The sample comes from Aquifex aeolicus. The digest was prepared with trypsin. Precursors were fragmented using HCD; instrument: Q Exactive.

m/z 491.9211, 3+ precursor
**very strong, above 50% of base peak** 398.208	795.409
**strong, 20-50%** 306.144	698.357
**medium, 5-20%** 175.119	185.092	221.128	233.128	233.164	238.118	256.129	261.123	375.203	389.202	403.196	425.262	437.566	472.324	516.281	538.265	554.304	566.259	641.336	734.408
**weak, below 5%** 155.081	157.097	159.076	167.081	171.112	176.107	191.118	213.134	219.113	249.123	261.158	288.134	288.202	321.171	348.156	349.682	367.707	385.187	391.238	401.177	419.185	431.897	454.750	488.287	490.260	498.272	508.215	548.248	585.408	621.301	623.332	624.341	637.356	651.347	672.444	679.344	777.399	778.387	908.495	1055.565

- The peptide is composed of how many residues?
  Residues: 13.

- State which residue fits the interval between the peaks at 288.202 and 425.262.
  With a residue mass of 137.059, histidine (H) matches the gap of 137.060.

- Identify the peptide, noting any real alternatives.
  #1 YPSAFIPGSEHLR: 99%

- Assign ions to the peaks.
  795.409 = y7; 398.208 = y7(2+); 698.357 = y6; 306.144 = internal SAF; 403.196 = internal PSAF; 437.566 = y12(3+); 261.123 = b2; 425.262 = y3; 256.129 = internal PSA; 641.336 = y5; 233.128 = a2; 538.265 = a5; 175.119 = y1; 566.259 = b5; 238.118 = internal PSA-H2O; 516.281 = internal PSAFI; 233.164 = internal FI-CO; 185.092 = internal PS; 389.202 = y7-H2O(2+); 554.304 = y4; 908.495 = y8; 219.113 = internal AF; 454.750 = y8(2+); 777.399 = y7-H2O; 778.387 = y7-NH3; 157.097 = internal PS-CO; 679.344 = b6; 288.202 = y2; 651.347 = a6; 155.081 = internal PG; 159.076 = internal SA; 167.081 = internal PS-H2O; 321.171 = y5(2+); 548.248 = b5-H2O; 1055.565 = y9; 349.682 = y6(2+); 621.301 = internal PGSEHL; 213.134 = y3(2+); 401.177 = b4-H2O; 191.118 = internal AF-CO; 348.156 = b3; 261.158 = internal FI; 288.134 = internal SAF-H2O; 508.215 = internal PGSEH